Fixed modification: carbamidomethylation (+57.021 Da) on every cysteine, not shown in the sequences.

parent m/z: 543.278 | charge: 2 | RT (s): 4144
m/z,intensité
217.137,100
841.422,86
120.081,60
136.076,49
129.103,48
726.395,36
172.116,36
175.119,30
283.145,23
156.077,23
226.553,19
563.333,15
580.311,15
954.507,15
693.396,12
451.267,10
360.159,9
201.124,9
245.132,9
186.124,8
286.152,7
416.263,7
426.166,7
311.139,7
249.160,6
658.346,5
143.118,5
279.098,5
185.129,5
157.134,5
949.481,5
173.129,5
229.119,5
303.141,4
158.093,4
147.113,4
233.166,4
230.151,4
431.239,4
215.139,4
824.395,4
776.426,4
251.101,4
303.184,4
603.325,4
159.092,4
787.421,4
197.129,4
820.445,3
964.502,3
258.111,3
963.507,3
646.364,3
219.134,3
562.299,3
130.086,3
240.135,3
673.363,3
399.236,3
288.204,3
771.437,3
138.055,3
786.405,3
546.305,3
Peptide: MIDYFLQR 99%
Molecular formula: C50H76N12O13S; Calculated mass: 1084.5376 Da; Intensity explained: 62%; Bond coverage: 6 of 7; Source protein: Phosphoglycerate dehydrogenase-like oxidoreductase (Ferpe_0822, H9UBP5); Residues: 9-16; Residues the ladder does not order: L6-Q7
Matched peaks: F immonium 120.081 | Y immonium 136.076 | y1-NH3 158.093 | y1 175.119 | int ID-CO 201.124 | a2 217.137 | int ID 229.119 | b2 245.132 | int DY 279.098 | int YF-CO 283.145 | y2-NH3 286.152 | int YF 311.139 | b3 360.159 | y3-NH3 399.236 | y3 416.263 | int DYF 426.166 | y4-NH3 546.305 | y4 563.333 | y5 726.395 | y6-NH3 824.395 | y6 841.422 | y7 954.507
Likely also present: TKQEIDAM(+15.99)IEYIR, charge 3, m/z 542.61; its peaks: b2 230.151 | y2 288.204 | y3 451.267 | y4 580.311 | y5 693.396 | b7 786.405

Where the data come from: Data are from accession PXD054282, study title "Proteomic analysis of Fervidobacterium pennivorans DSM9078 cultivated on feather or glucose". Organism: Fervidobacterium pennivorans DSM 9078. Recorded for this sample: strain: DSM 9078; genome: CP003260. Protein digestion was performed with trypsin. These spectra were measured on Orbitrap Exploris 480.